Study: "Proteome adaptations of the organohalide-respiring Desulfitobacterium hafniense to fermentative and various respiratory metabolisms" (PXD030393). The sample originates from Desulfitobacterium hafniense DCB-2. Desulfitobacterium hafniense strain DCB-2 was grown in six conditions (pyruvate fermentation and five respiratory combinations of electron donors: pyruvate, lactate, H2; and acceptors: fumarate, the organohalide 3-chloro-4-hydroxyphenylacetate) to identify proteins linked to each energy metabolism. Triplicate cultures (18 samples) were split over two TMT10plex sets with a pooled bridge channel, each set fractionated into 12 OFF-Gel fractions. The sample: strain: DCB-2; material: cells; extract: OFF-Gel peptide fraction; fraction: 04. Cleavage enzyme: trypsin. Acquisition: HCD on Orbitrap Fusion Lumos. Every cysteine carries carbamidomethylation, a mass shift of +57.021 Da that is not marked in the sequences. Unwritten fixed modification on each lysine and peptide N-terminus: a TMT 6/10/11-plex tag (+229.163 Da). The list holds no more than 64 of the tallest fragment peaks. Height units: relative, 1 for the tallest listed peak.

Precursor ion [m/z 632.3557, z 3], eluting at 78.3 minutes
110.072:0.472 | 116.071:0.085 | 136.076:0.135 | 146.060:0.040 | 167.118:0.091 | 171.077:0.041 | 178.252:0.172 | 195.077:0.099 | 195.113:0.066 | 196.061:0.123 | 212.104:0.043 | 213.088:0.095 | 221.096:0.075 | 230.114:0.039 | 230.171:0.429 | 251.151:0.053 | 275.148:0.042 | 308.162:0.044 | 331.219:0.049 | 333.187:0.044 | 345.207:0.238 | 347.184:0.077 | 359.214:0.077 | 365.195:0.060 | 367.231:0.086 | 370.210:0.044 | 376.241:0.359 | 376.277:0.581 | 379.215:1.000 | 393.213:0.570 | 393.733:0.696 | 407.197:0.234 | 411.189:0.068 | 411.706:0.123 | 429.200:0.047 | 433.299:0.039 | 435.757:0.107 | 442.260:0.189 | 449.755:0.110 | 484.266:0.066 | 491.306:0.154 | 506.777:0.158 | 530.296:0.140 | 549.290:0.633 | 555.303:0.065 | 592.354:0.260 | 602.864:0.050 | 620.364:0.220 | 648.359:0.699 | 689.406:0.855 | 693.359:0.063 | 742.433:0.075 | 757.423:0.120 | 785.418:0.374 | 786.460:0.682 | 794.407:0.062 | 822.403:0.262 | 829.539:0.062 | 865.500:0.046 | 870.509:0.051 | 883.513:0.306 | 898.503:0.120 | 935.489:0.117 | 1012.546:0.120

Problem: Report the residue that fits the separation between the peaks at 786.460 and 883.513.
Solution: The spacing comes out at 97.053. That corresponds to proline (P), residue mass 97.053.

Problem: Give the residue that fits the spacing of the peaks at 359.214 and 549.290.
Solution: The match is tryptophan (W) with oxidation to kynurenine: gap 190.076, residue mass 190.074.

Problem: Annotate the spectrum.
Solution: 376.277 is y1 +K | 491.306 is y2 +D | 592.354 is y3 +T | 689.406 is y4 +P | 345.207 is y4 2+ | 786.460 is y5 +P | 393.733 is y5 2+ | 883.513 is y6 +P | 442.260 is y6 2+ | 359.214 is b1 +E | 549.290 is b2 +W(kyn) | 648.359 is b3 +V | 785.418 is b4 +H | 393.213 is b4 2+ | 898.503 is b5 +L | 449.755 is b5 2+ | 1012.546 is b6 +N | 506.777 is b6 2+ | 555.303 is b7 2+ +P | 865.500 is y6-H2O | 331.219 is a1 | 620.364 is a3 | 757.423 is a4 | 870.509 is a5 | 167.118 is int PP-CO | 195.113 is int PP | 212.104 is int NP | 251.151 is int HL | 365.195 is int HLN | 411.189 is int PPTD | 110.072 is Imm-H | 230.171 is intact tag

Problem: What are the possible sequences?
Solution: EW(kyn)VHLNPPPTDK (highly likely, 90%)

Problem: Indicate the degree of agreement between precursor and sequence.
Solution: +5.2 ppm, based on a calculated m/z of 632.3524.

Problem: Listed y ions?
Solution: y1, y2, y3, y4, y5 and y6.